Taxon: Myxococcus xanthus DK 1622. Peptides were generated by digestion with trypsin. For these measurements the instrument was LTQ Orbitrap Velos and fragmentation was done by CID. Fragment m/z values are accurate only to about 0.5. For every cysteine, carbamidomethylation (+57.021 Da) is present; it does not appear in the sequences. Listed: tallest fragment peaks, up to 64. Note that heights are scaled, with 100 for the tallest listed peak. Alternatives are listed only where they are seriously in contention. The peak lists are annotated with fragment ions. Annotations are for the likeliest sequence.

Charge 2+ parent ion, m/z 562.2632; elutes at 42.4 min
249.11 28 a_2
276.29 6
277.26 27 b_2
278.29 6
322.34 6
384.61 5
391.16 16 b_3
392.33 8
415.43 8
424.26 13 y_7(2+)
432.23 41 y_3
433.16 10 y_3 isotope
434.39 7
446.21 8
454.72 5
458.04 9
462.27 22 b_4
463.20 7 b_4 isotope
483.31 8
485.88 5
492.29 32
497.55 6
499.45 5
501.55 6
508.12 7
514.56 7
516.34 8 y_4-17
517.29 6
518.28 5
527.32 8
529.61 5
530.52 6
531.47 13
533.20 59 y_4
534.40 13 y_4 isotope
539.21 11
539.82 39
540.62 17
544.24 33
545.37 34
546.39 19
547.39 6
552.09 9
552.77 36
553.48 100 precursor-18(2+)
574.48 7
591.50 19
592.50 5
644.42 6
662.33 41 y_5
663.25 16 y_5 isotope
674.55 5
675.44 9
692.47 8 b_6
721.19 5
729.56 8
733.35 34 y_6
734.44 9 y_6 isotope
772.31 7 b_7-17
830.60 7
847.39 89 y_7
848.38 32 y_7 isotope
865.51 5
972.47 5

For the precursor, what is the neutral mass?
From (m/z − 1.00728) × 2 we get 1122.512 Da.

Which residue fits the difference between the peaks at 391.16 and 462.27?
Between the peaks lies a gap of 71.11, matching alanine (A), for which the residue mass is 71.04.

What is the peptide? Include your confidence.
YLNAETPCR [0.99]

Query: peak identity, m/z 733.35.
Identity of m/z 733.35: y_6 - the last 6 residues (AETPCR), charge 1+.

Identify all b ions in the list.
b2, b3, b4 and b6.